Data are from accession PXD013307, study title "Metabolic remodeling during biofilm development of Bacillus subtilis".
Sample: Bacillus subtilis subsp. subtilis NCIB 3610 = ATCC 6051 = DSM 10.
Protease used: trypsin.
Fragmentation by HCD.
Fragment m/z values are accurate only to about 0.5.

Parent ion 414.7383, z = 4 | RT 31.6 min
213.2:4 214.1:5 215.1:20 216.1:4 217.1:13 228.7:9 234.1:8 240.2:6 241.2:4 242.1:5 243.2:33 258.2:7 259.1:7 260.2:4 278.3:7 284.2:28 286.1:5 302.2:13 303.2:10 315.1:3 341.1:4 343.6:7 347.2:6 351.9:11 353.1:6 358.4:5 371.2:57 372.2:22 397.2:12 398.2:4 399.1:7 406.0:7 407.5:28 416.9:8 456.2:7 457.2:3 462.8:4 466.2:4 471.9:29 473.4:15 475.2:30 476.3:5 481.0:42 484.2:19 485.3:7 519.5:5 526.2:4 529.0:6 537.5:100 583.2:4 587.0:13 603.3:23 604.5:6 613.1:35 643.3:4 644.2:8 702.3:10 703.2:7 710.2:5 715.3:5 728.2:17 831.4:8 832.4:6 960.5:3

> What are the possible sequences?
IEQLVLEEVKGDRK (confidence 0.99)

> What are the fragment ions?
215.1: a2+; 243.2: b2+; 286.1: y2-NH3+; 302.2: y5++; 303.2: y2+; 351.9: y6++; 353.1: b3-H2O+; 371.2: b3+; 471.9: y8-H2O++ or y12+++; 475.2: y4+; 476.3: y4+ isotope; 481.0: y8++; 484.2: b4+; 485.3: b4+ isotope; 537.5: y9++; 583.2: b5+; 587.0: y10++; 603.3: y5+; 604.5: y5+ isotope; 643.3: y11++; 702.3: y6+; 831.4: y7+; 832.4: y7+ isotope; 960.5: y8+

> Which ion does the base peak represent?
m/z 537.5 = y9++; the last 9 residues (LEEVKGDRK), charge 2+.

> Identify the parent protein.
Ferredoxin--NADP reductase 2 (yumC, O05268), residues 221 to 234.